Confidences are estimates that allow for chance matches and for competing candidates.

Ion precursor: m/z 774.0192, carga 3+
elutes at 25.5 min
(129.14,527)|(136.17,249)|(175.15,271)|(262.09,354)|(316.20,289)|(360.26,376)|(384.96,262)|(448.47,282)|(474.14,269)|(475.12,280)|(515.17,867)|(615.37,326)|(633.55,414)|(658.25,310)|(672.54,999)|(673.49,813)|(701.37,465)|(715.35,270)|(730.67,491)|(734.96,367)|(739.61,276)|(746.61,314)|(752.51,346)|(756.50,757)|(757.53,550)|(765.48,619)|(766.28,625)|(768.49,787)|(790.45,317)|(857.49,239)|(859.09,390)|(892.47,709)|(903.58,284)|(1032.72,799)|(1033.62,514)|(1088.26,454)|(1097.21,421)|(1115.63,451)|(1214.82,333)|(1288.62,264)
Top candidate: KQFAESVGEN[Deamidated]TVHGSDSADNAR (90%)
Chemical formula: C94H146N30O39; Monoisotopic mass: 2319.0363 Da; Explained intensity: 32%; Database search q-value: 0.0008; Precursor neutral mass: 2319.036 Da
Fragment ions: 175.15 (y1); 360.26 (y3); 633.55 (y6); 892.47 (y9); 615.37 (y12 2+); 766.28 (y15 2+); 859.09 (y17 2+); 1032.72 (y20 2+); 129.14 (b2 2+); 790.45 (b7); 475.12 (y4 or b4); 768.49 (precursor-H2O 3+)

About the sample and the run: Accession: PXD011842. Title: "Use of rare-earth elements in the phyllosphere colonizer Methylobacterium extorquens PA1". The sample comes from Methylorubrum extorquens PA1. Sample details: strain: PA1; material: bacterial cells. The proteins underwent trypsin digestion. Spectra were acquired by HCD fragmentation; the instrument was Orbitrap Fusion. Low-resolution MS/MS; allow 0.5 m/z on fragment masses.